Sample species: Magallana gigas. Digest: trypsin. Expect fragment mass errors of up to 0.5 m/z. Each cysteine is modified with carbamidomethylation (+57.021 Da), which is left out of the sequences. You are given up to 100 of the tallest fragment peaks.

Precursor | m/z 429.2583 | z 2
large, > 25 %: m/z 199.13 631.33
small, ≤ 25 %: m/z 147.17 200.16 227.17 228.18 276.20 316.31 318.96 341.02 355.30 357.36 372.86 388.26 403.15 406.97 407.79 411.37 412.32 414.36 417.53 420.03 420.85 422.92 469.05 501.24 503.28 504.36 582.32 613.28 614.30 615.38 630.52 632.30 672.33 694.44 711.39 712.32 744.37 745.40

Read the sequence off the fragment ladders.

The precursor sits at m/z 429.2583 with charge 2+, so the neutral mass is 856.502 Da.

From the C-terminus, the y series, with water plus one proton (19.018) as its origin:
y2 276.20: +257.18 = possibly A + W, or C(+57.02) + P, or E + K/Q, or R + T (order not shown)
y4 503.28: +227.08 = possibly A + R, or K/Q + V, or L/I + N (order not shown)
y5 631.33: +128.05 = K/Q
y6 744.37: +113.04 = L/I
Beyond the last y ion, up to the whole peptide (MH+): 113.14 = L/I

Beginning at a proton (1.007), read the b ions from the N-terminus:
b2 227.17: +226.16 = possibly E + P, or L/I + L/I (order not shown)
b3 355.30: +128.13 = K/Q
b5 582.32: +227.02 = possibly A + R, or K/Q + V, or L/I + N (order not shown)
b6 711.39: +129.07 = E
From the final b ion to the full peptide (MH+, water subtracted): 128.11 = K/Q

What the steps support is LL(K/Q){227.02}E(K/Q); they leave the rest open. L = Leu or Ile.

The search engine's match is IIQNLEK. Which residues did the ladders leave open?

Gap 227.02 -> NL (227.127)
Total: 856.502 Da calculated, 856.502 Da from the precursor.

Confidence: near certain
Peak assignments: y(2)+ (276.20) | y(4)+ (503.28) | y(5)+ (631.33) | y(6)+ (744.37) | y(6)++ (372.86) | b(2)+ (227.17) | b(3)+ (355.30) | b(5)+ (582.32) | b(6)+ (711.39) | y(5)-H2O+ (613.28) | y(5)-NH3+ (614.30) | a(2)+ (199.13) | precursor-H2O++ (420.03) | y(4)+ M+1 (504.36) | y(5)-NH3+ M+1 (615.38) | y(5)+ M+1 (632.30) | b(6)+ M+1 (712.32) | y(6)+ M+1 (745.40)